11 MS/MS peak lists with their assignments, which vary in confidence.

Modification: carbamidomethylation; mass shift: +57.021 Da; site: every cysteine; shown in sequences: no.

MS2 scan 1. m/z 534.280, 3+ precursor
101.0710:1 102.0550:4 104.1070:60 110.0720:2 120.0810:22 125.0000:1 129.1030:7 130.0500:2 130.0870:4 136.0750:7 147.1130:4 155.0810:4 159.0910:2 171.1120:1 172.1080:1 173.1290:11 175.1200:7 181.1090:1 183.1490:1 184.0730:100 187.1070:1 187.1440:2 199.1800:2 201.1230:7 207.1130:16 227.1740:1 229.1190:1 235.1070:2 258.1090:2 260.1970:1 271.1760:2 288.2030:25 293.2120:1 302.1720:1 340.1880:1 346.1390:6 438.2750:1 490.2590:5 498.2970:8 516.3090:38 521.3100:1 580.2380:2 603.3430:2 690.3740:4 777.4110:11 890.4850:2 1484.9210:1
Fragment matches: {"102.0550": "E immonium", "120.0810": "F immonium", "172.1080": "y1-NH3", "207.1130": "a2", "235.1070": "b2", "271.1760": "y2-NH3", "288.2030": "y2", "302.1720": "y5++", "490.2590": "y4", "580.2380": "b5-H2O", "603.3430": "y5", "690.3740": "y6", "777.4110": "y7", "890.4850": "y8"}
Top hit: SFFSEIISSISDVR(me) (0.80)

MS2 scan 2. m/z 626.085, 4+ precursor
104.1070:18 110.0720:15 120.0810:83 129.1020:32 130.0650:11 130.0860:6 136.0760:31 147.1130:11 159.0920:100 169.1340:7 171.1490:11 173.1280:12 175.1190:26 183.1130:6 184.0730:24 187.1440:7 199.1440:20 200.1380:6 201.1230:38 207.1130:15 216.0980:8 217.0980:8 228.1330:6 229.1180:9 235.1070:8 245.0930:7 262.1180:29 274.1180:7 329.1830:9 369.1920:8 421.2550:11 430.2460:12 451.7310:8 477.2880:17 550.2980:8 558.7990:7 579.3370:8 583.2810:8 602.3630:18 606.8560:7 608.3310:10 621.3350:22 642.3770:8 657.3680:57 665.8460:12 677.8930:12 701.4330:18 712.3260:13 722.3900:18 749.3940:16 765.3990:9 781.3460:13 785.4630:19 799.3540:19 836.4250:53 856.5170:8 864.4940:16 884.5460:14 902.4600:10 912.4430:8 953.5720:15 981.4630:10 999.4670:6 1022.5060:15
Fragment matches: {"120.0810": "F immonium", "175.1190": "y1", "329.1830": "internal TNL", "583.2810": "b5", "606.8560": "y11++", "621.3350": "parent-H2O++++", "642.3770": "y12++", "657.3680": "y6", "677.8930": "y13++", "712.3260": "b6", "781.3460": "b7-H2O", "785.4630": "y7", "799.3540": "b7", "912.4430": "b8", "981.4630": "b9-H2O", "999.4670": "b9"}
Top hit: DDRPVESLSFAATNLVKPGLQSR at M+1 (0.99)
Molecular formula: C108H178N32O36 | Order not fixed by the main ion series: D1-V5, T13-V16, P18-S22

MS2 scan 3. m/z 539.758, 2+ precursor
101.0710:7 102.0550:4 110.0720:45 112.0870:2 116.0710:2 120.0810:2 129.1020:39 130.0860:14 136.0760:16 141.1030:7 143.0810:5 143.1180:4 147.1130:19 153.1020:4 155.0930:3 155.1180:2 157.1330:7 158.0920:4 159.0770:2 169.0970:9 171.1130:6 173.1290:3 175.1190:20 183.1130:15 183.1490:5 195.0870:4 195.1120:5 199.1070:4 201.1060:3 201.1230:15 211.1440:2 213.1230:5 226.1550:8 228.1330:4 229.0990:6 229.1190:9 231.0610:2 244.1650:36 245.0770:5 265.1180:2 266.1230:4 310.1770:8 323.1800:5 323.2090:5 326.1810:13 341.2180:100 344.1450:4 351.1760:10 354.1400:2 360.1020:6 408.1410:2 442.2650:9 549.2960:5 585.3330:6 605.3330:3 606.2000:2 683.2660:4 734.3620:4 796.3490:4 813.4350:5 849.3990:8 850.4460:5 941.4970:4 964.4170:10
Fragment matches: {"102.0550": "E immonium", "129.1020": "y1-H2O", "130.0860": "y1-NH3", "136.0760": "Y immonium", "147.1130": "y1", "171.1130": "internal TP-CO", "195.1120": "internal PP", "199.1070": "internal TP", "201.1230": "a2", "213.1230": "y4-NH3++", "226.1550": "y2-H2O", "229.1190": "b2", "231.0610": "internal DD", "244.1650": "y2", "245.0770": "internal DE", "265.1180": "internal YT", "323.2090": "y3-H2O", "341.2180": "y3", "344.1450": "b3", "360.1020": "internal DDE", "408.1410": "internal DEY", "442.2650": "y4", "605.3330": "y5", "734.3620": "y6", "849.3990": "y7", "964.4170": "y8"}
Top hit: IDDEYTPPK at M+1 (0.99)
Molecular formula: C48H72N10O18 | Order not fixed by the main ion series: none

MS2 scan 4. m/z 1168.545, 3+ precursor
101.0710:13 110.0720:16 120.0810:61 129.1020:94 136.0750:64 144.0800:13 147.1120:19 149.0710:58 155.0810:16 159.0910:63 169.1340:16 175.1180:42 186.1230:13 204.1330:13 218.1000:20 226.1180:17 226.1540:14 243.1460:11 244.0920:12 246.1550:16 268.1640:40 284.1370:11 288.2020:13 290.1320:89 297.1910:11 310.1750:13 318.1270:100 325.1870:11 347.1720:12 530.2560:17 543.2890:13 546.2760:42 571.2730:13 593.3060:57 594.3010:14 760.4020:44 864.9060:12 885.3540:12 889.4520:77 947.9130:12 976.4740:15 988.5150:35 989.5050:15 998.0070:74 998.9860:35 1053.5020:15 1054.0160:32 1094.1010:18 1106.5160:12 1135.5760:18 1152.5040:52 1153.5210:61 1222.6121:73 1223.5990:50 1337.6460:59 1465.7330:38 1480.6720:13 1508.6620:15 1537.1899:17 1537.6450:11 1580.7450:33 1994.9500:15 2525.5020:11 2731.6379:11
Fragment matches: {"101.0710": "Q immonium", "120.0810": "F immonium", "136.0750": "Y immonium", "155.0810": "internal PG", "159.0910": "W immonium", "175.1180": "y1", "186.1230": "internal GK", "226.1180": "internal QP", "243.1460": "internal GGK", "246.1550": "y2", "268.1640": "internal PGL", "290.1320": "a2", "318.1270": "b2", "530.2560": "internal PGLFD", "546.2760": "y5", "760.4020": "y7", "889.4520": "y8", "988.5150": "y9", "989.5050": "y18-NH3++", "998.0070": "y18++", "1053.5020": "y19-NH3++", "1106.5160": "y30+++", "1135.5760": "y10", "1222.6121": "y11", "1337.6460": "y12", "1465.7330": "y13", "1537.1899": "y28++", "1580.7450": "y14", "1994.9500": "y18"}
Top hit: WMIGGKEDEN(deam)GYQPGLFDKDSFVETLGGWAR (0.75); WMIGGKEDENGYQPGLFDKDSFVETLGGWAR at M+1 (0.10); WMIGGKEDENGYQ(deam)PGLFDKDSFVETLGGWAR (0.05)
A deamidated peptide is hard to tell from a heavier isotope of the unmodified one.

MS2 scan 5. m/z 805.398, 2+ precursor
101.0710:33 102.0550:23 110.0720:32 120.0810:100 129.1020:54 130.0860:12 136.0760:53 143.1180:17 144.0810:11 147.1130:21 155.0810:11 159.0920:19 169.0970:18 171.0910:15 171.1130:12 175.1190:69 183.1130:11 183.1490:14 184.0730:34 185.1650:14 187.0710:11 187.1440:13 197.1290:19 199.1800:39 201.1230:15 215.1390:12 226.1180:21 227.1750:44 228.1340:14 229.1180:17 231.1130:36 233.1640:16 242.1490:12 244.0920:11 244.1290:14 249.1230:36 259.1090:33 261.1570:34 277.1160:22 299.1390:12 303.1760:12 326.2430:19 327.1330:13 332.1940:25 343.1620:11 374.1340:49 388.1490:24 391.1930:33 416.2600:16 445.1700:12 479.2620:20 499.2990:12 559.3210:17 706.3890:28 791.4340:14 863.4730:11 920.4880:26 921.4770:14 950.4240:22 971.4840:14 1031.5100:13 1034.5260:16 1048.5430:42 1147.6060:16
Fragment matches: {"101.0710": "Q immonium", "102.0550": "a1", "120.0810": "F immonium", "175.1190": "y1", "249.1230": "a2", "259.1090": "b2-H2O", "277.1160": "b2", "303.1760": "y2", "343.1620": "internal VQD", "374.1340": "b3-H2O", "416.2600": "y3", "445.1700": "b4-H2O", "559.3210": "y4", "706.3890": "y5", "920.4880": "y7", "1031.5100": "y8-NH3", "1048.5430": "y8", "1147.6060": "y9"}
Top hit: EFDAVQDVFE(me)LQR (0.90)
Molecular formula: C72H108N18O24 | Order not fixed by the main ion series: E1-F2, D3-A4, D7-V8

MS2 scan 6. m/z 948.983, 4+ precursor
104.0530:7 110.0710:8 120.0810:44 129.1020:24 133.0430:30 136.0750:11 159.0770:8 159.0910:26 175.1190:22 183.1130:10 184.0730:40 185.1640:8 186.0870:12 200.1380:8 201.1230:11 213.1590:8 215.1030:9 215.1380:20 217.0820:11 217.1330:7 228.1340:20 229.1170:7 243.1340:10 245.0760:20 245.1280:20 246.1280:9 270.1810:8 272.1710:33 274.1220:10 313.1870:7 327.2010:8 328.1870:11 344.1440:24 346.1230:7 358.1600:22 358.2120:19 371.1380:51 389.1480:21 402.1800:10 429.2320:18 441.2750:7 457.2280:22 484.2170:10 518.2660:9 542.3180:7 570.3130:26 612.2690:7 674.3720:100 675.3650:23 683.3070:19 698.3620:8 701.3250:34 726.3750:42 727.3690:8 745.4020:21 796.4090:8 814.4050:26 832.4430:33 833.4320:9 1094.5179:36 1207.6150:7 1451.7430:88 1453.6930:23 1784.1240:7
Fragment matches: {"110.0710": "H immonium", "120.0810": "F immonium", "133.0430": "C(cam) immonium", "159.0770": "internal SA", "175.1190": "y1", "185.1640": "internal VL-CO", "186.0870": "internal GQ", "200.1380": "internal QV-CO", "201.1230": "a2", "213.1590": "internal VL", "215.1030": "internal DV", "215.1380": "internal TL", "217.0820": "internal TD", "217.1330": "internal PF-CO", "228.1340": "internal QV", "229.1170": "b2", "243.1340": "internal IE", "245.0760": "internal DE", "245.1280": "internal PF", "246.1280": "internal CL-CO", "272.1710": "y2", "274.1220": "internal CL", "313.1870": "internal LQA", "328.1870": "internal DVL", "344.1440": "internal EDV", "346.1230": "internal TDE", "358.1600": "internal IED", "358.2120": "internal LPF", "371.1380": "b3-H2O", "389.1480": "b3", "402.1800": "internal CLQ", "457.2280": "internal IEDV", "484.2170": "b4-H2O", "612.2690": "b5-H2O", "674.3720": "y6", "683.3070": "b6-H2O", "701.3250": "b6", "726.3750": "y13++", "745.4020": "y7", "796.4090": "b7-H2O", "814.4050": "b7", "832.4430": "y8", "1094.5179": "y10", "1207.6150": "y11", "1451.7430": "y13"}
Top hit: EVCLQALGQVTDETLIEDVLLPFLFDSAPPAHPR at M+2 (0.60); EVCLQALGQ(deam)VTDETLIEDVLLPFLFDSAPPAHPR at M+1 (0.30)
A deamidated peptide is hard to tell from a heavier isotope of the unmodified one.

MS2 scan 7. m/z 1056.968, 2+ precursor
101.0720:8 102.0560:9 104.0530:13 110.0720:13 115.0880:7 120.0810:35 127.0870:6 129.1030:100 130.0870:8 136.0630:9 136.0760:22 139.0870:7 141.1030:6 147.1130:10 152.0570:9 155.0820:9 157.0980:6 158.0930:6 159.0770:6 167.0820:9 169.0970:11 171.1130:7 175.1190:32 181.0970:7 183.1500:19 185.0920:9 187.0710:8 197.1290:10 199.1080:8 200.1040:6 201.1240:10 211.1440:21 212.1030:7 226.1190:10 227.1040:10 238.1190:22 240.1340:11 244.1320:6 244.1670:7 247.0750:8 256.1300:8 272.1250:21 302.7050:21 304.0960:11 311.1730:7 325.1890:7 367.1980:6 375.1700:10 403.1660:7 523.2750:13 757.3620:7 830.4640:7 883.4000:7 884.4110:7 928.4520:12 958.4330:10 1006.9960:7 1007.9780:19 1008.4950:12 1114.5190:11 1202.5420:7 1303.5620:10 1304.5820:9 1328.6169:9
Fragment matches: {"102.0560": "E immonium", "104.0530": "M immonium", "110.0720": "H immonium", "155.0820": "b2-H2O", "158.0930": "y1-NH3", "175.1190": "y1", "256.1300": "b3-H3PO4", "523.2750": "y4", "883.4000": "y8", "884.4110": "y8 isotope", "1006.9960": "parent-H3PO4++", "1303.5620": "y12"}
Top hit: ATT(ph)MPLLTSTMSSGEPNHR at M+2 (0.45); AT(ph)TMPLLTSTMSSGEPNHR at M+2 (0.35); ATTMPLLT(ph)STMSSGEPNHR at M+2 (0.05)
The doubt is over which residue is modified.

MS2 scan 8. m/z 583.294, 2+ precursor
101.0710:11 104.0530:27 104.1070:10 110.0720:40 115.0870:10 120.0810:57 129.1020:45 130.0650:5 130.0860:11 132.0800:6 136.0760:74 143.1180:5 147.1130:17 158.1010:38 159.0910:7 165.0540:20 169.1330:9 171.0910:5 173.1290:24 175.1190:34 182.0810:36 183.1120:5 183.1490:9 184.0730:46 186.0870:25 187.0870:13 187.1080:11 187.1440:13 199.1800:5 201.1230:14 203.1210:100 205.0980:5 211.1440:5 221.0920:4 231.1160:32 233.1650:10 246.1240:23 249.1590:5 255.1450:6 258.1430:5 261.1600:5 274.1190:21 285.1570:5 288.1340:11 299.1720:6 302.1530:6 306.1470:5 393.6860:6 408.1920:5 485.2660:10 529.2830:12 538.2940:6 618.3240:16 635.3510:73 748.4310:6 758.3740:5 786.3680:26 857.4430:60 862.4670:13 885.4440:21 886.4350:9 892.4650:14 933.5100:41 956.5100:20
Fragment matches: {"136.0760": "Y immonium", "159.0910": "W immonium", "182.0810": "y1", "246.1240": "a2", "274.1190": "b2", "393.6860": "b6++", "529.2830": "b4", "758.3740": "a6", "786.3680": "b6", "857.4430": "a7", "885.4440": "b7", "892.4650": "y7"}
Top hit: SWVRPCVVY (0.65)

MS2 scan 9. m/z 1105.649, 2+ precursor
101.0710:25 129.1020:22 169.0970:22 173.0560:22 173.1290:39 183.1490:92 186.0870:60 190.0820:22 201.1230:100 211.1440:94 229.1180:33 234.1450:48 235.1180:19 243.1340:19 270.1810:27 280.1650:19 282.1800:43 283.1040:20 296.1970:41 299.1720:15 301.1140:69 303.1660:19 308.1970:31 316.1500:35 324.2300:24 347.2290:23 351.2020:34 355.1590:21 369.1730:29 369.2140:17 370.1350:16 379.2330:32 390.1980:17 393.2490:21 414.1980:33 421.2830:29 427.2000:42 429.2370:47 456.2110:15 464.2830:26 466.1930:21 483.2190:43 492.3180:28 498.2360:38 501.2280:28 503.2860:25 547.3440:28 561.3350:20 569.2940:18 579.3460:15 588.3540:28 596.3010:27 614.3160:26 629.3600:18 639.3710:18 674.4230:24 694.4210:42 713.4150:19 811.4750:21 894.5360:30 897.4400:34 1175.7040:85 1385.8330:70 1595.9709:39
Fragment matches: {"101.0710": "Q immonium", "129.1020": "y1-H2O", "173.1290": "a2", "201.1230": "b2", "234.1450": "y2", "282.1800": "internal LPA", "296.1970": "b3-H2O", "301.1140": "internal DGQ", "308.1970": "internal PLP", "316.1500": "internal SLD", "324.2300": "internal LPL", "347.2290": "y3", "369.2140": "internal PALS", "379.2330": "internal PLPA", "414.1980": "internal LDGQ", "421.2830": "internal PLPL", "429.2370": "b4", "492.3180": "internal PLPAL", "547.3440": "y5", "579.3460": "y11-H2O++", "588.3540": "y11++", "596.3010": "b6-H2O", "614.3160": "b6", "694.4210": "y6", "894.5360": "y8", "1175.7040": "y11", "1385.8330": "y13", "1595.9709": "y15"}
Top hit: LSLDGQPLPLPALSIFSIISK at M+1 (0.99)
Molecular formula: C104H173N23O29 | Order not fixed by the main ion series: L1-S2, L3-D4, G5-Q6, P7-L8, P9-L10, P11-L13, S14-I15, S17-I18, S20-K21

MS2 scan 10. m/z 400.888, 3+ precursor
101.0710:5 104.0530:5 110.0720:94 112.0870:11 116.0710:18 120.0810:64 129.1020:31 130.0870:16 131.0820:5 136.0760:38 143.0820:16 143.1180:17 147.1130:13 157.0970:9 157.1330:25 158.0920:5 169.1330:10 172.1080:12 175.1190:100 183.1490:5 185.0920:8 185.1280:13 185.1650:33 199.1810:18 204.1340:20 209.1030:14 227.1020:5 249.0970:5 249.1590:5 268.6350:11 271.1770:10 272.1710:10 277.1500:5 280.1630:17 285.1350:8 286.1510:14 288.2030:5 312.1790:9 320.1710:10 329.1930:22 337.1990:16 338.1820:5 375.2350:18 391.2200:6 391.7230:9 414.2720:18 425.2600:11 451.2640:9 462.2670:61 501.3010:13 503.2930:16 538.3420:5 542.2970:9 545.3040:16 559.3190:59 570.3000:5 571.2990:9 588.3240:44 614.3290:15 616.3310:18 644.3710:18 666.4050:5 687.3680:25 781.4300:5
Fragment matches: -
Top hit: no peptide assigned

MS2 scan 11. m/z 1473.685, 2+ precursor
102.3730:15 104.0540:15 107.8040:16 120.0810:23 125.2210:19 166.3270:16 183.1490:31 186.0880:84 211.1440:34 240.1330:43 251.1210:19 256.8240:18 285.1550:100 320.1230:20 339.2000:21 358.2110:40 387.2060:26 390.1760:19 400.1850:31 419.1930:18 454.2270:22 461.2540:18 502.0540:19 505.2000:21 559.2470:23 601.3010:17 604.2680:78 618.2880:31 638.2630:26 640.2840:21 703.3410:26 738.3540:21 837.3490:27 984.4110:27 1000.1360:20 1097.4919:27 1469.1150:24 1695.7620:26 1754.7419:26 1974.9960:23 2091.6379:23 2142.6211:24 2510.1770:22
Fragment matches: {"104.0540": "M immonium", "120.0810": "F immonium", "186.0880": "b2", "285.1550": "b3", "320.1230": "internal DFG", "358.2110": "internal PLF", "400.1850": "b4", "419.1930": "internal VDFG", "604.2680": "b6", "638.2630": "y5", "703.3410": "b7", "837.3490": "y7", "984.4110": "y8", "1097.4919": "y9"}
Top hit: NAVDFGVPLFMEPQTAMLFAQCMAEK at M+1 (0.80); NAVDFGVPLFMEPQ(deam)TAMLFAQCMAEK (0.10)
A deamidated peptide is hard to tell from a heavier isotope of the unmodified one.

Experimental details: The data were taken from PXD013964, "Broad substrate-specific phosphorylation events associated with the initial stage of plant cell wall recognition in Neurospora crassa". Species of origin: Neurospora crassa. Proteins were digested with trypsin. Measurements were performed with Q Exactive as the instrument.